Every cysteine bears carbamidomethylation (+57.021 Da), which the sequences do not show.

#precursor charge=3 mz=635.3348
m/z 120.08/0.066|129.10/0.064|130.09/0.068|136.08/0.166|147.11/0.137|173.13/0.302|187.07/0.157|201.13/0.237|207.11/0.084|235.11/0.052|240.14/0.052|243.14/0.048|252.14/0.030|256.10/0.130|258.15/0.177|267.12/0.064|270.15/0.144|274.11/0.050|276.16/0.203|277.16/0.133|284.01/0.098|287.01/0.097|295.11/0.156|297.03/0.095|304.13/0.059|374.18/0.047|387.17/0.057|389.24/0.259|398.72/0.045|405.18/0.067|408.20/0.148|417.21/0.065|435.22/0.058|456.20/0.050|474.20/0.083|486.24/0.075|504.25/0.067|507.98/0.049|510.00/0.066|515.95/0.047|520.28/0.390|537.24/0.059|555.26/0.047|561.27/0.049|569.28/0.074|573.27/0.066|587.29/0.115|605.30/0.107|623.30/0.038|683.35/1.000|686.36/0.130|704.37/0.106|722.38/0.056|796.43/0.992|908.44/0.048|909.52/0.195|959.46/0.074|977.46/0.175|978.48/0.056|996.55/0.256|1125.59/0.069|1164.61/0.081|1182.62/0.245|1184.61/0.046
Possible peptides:
* LSSFSTVGESLLYMLEK (0.99)
Chemical formula: C86H138N18O28S
Mass error: +9.3 ppm
Intensity explained: 81%
Bond coverage: 13 of 16
Protein match: Neuroglobin (NGB, Q9NPG2)
Protein positions: 103-119
Organism: Homo sapiens
Observed mass: 1902.983 Da
Residues whose order the peaks leave open: L1-S2, S3-F4, S5-T6
Peak assignments: y5 683.35, y6 796.43, y4 520.28, a2 173.13, y3 389.24, y8 996.55, y10 1182.62, b2 201.13, y2 276.16, y7 909.52, y2-H2O 258.15, b10-H2O 977.46, Imm-Y 136.08, int(GE) 187.07, int(YM) 295.11, int(LYM) 408.20, b3-H2O 270.15, y1 147.11, int(LY) 277.16, int(GES-H2O) 256.10, b6-H2O 605.30, b7-H2O 704.37, int(SF-CO) 207.11, y10-H2O 1164.61, y9 1125.59, y1-NH3 130.09, b5-H2O 504.25, Imm-F 120.08, b4-H2O 417.21, y1-H2O 129.10, int(YM-CO) 267.12, int(YMLE) 537.24, b4 435.22, b7 722.38, int(SF) 235.11, int(GES) 274.11, b9 908.44, int(LE) 243.14, int(MLE) 374.18, y6^2 398.72, b6 623.30

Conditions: The biological material was derived from Homo sapiens. Protease for the digest: trypsin. Fragmented using HCD.